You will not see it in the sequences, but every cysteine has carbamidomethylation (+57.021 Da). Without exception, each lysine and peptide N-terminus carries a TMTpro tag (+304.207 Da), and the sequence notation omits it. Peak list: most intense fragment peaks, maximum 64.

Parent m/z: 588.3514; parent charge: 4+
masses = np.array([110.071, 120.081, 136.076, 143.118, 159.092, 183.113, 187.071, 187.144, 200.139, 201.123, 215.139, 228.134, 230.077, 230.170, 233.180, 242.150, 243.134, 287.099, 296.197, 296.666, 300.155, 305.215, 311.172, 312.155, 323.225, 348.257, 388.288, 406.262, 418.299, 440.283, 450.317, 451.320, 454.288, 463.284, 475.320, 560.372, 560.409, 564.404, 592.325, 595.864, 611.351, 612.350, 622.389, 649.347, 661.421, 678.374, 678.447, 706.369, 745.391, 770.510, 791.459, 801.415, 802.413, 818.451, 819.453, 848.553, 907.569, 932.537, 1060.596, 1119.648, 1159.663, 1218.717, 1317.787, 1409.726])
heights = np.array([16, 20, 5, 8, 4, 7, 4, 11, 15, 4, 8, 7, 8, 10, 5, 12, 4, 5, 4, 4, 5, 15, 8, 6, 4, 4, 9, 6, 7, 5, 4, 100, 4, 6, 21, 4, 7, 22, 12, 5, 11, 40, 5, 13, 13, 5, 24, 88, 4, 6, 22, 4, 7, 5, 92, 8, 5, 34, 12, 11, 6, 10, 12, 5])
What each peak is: 451.320 [y1] | 564.404 [y2] | 678.447 [y3] | 848.553 [y5] | 406.262 [b1] | 463.284 [b2] | 592.325 [b3] | 649.347 [b4] | 706.369 [b5] | 819.453 [b6] | 932.537 [b7] | 1060.596 [b8] | 1159.663 [b9] | 661.421 [y3-NH3] | 678.374 [a5] | 791.459 [a6] | 183.113 [internal VT-H2O] | 187.071 [internal GE] | 187.144 [internal TL-CO] | 200.139 [internal QV-CO] | 201.123 [internal VT] | 215.139 [internal TL] | 228.134 [internal QV] | 242.150 [internal LQ] | 243.134 [internal LE] | 300.155 [internal LEG] | 305.215 [tag ion]
ID: TGEGGLLQVTLEGINLK
Certainty: 99%
Mods: only the fixed ones | Elemental formula: C92[13C]14H182N22[15N]4O32 | Calculated mass: 2349.3765 Da | Matched intensity: 65% | Bonds covered: 13 of 16 | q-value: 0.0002 | Taxon: Rattus norvegicus | Order not shown by the fragments: T10-E12, G13-I14

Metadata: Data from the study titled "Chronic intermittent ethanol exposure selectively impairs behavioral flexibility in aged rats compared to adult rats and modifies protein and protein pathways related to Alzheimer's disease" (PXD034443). The sample derives from Rattus norvegicus. Conditions of this sample: material: hippocampus; time: young adult (8 weeks old at start); tmt mix: ethanol gavage and water gavage rats; fraction: 10. Digest: trypsin. Note that the instrument was Q Exactive HF.